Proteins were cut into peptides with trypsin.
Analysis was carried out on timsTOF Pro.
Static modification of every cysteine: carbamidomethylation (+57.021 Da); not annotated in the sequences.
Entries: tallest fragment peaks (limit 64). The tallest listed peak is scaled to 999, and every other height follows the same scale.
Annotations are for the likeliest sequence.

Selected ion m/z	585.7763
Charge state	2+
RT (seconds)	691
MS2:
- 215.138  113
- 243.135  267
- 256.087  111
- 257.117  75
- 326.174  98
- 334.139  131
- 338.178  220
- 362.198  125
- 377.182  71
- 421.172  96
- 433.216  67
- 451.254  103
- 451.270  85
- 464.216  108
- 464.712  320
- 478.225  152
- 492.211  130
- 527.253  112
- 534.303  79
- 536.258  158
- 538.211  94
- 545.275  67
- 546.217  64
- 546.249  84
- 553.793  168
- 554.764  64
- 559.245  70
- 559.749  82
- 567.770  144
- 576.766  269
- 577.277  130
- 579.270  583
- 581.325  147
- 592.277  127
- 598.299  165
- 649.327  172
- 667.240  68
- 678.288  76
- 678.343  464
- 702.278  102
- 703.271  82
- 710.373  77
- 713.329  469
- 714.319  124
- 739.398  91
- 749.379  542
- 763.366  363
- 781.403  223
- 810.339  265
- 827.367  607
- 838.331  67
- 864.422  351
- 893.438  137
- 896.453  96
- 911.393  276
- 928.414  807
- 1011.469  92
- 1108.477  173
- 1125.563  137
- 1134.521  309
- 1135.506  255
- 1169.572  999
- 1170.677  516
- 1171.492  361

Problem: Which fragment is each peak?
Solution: {"338.178": "y2 +YR", "451.270": "y3 +I", "598.299": "y4 +M(ox)", "713.329": "y5 +D", "827.367": "y6 +N", "928.414": "y7 +T", "464.712": "y7(2+)", "243.135": "b2 +EL", "534.303": "y4-CH4SO", "649.327": "y5-CH4SO", "763.366": "y6-CH4SO", "810.339": "y6-NH3", "864.422": "y7-CH4SO", "911.393": "y7-NH3", "326.174": "b3-H2O", "702.278": "b6-H2O", "703.271": "b6-NH3", "215.138": "a2", "576.766": "prec-H2O(2+)"}

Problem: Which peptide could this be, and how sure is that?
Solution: ELTNDM(ox)IYR (0.99)
Likely also present: GTDFAVTDTSR, charge 2, m/z 585.27; its peaks: b4 421.172, y4 478.225, y5 579.270, y6 678.343, y7 749.379, y9 1011.469